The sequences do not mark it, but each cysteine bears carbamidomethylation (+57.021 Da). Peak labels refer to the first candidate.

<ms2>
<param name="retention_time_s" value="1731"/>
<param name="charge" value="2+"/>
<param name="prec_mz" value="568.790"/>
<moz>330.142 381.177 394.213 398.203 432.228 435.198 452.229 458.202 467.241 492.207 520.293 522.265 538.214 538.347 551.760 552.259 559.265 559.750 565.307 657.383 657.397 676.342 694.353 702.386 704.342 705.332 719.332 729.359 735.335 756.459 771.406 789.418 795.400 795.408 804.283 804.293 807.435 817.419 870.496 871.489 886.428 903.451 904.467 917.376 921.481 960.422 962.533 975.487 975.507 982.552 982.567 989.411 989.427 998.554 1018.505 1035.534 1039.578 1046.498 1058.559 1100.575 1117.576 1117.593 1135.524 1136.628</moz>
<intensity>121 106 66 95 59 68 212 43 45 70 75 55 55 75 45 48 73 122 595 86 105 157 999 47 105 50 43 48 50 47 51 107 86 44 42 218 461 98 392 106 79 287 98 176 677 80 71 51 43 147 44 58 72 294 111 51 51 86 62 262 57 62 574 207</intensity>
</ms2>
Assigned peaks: 694.353 y5, 921.481 y7, 565.307 y4, 807.435 y6, 452.229 y3, 676.342 y5-H2O, 330.142 b3, 1018.505 y8-NH3, 789.418 y6-H2O, 904.467 y7-NH3, 435.198 y3-NH3, 1035.534 y8
Plausible peptides: {"TNNLELNYR": "99%"}
Modified residues: none
Elemental formula: C48H77N15O17
Theoretical neutral mass: 1135.5622 Da
Share of listed intensity explained: 40%
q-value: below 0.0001
Source protein: Peptidase M28 (D1632_10205, A0A3M7LB14)
Residues: 263-271
Protein's organism: Chryseobacterium nematophagum
Observed mass: 1135.565 Da
Residues the ladder does not order: N7-R9

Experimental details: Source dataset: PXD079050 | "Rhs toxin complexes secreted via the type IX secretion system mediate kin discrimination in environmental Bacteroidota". Organism of origin: Chryseobacterium nematophagum. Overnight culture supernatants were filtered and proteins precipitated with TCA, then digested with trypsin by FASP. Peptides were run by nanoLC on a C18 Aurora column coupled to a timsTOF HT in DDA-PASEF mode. Recorded for this sample: material: culture supernatant (secreted proteins); time: overnight culture; extract: TCA precipitation. Digestion protease: trypsin. Spectra from timsTOF HT.